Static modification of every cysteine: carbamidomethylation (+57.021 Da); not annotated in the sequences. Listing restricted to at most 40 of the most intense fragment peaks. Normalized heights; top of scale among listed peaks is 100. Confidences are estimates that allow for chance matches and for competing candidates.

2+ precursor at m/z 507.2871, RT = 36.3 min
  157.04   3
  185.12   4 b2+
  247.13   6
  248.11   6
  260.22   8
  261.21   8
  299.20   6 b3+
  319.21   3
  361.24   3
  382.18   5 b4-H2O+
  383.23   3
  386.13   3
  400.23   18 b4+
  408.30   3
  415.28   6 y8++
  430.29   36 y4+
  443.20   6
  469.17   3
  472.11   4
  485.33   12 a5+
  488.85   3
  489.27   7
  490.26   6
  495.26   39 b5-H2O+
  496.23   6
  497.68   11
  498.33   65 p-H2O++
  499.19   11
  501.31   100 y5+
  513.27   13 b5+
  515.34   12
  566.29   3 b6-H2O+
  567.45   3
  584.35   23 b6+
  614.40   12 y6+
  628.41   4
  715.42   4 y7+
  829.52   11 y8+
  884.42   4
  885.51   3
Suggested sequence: AINTLAPASR (secure, 99%)
Modified residues: none; Chemical formula: C43H76N14O14; Monoisotopic mass: 1012.5665 Da; Mass error: -6.8 ppm; Explained intensity: 73%; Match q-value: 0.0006; Source protein: RNA helicase (AB1Y20_004326, A0AB34IXT6); Taxon: Prymnesium parvum; Stretches of unproven order: A1-I2, P7-R10

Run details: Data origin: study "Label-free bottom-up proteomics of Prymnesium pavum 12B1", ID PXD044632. The specimen is from Prymnesium parvum. Sample conditions: strain: 12B1; material: lyophilized cell pellet; extract: tryptic peptides (urea/SDS lysate). Digestion: trypsin. Fragment spectra were generated by CID and measured on Orbitrap Fusion. Fragments were measured at unit resolution, so match them within 0.5 m/z.